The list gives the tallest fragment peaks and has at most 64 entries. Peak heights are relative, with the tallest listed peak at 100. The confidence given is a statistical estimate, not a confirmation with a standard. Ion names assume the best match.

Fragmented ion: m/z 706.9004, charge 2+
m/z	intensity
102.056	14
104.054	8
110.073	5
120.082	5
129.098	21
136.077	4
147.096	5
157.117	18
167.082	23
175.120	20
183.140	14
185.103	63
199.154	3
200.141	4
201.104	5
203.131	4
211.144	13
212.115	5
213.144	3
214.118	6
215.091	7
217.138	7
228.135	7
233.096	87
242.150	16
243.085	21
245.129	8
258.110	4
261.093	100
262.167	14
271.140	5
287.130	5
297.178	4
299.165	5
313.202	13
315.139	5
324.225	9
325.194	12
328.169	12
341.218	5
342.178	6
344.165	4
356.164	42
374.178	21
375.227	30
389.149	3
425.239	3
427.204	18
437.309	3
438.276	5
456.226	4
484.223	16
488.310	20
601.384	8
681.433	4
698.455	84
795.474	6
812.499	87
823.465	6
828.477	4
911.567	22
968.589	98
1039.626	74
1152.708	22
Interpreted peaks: 175.12 y_1 | 698.46 y_6 | 812.50 y_7 | 911.57 y_8 | 968.59 y_9 | 1039.63 y_10 | 1152.71 y_11 | 261.09 b_2 | 374.18 b_3 | 681.43 y_6-17 | 341.22 y_6-17^2 | 795.47 y_7-17 | 356.16 b_3-18 | 427.20 b_4-18 | 484.22 b_5-18 | 102.06 a_1 | 233.10 a_2 | 211.14 internal-PI | 214.12 internal-VN | 217.14 internal-ML-28 | 228.14 internal-AGV | 242.15 internal-LAG | 245.13 internal-ML | 271.14 internal-GVN | 342.18 internal-AGVN | 104.05 imm M
Ranking:
- EMLAGVNPIIISR [0.99]
Modifications: none | Molecular formula: C62H109N17O18S | Monoisotopic mass: 1411.7857 Da | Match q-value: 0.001 | Neutral mass: 1411.786 Da

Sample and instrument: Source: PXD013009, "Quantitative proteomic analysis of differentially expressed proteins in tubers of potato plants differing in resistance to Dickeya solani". The sample was taken from Solanum tuberosum. The study compares tuber proteomes of potato cultivars and diploid Solanum hybrid clones that are highly resistant or susceptible to the soft-rot bacterium Dickeya solani. Tubers were wounded and inoculated with bacteria, mock-inoculated with water, or left intact, and sampled 8 hours later for label-free proteomics. Recorded for this sample: material: tuber tissue. The peptides result from digestion with trypsin. Mass spectrometer: Q Exactive.